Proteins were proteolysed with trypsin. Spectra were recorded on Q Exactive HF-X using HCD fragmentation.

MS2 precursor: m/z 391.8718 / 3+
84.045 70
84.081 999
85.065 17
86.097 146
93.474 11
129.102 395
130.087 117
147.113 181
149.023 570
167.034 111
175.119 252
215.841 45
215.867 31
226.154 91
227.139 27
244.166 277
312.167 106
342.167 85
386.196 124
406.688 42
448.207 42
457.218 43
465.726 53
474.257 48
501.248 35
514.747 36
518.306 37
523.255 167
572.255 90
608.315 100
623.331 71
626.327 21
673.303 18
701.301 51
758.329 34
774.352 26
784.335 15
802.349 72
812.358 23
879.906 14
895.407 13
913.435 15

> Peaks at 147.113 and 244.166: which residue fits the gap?
The observed gap, 97.053, agrees with the residue mass of proline (P), 97.053.

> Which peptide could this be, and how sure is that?
KNRWDETPK, 0.99

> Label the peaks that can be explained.
ion	m/z
y1	147.113
y2	244.166
y4	474.257
y8++	523.255
b7++	465.726
y1-H2O	129.102
y1-NH3	130.087
y2-H2O	226.154
y2-NH3	227.139
y5-NH3	572.255
y6-NH3	758.329
y8-NH3++	514.747
b5-NH3++	342.167
b6-NH3	812.358
b6-NH3++	406.688
b7-NH3++	457.218
precursor-NH3+++	386.196
imm(E-H2O)	84.045
imm(K-NH3)	84.081

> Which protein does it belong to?
Splicing factor 3B subunit 1 (Sf3b1, Q99NB9), residues 290 to 298.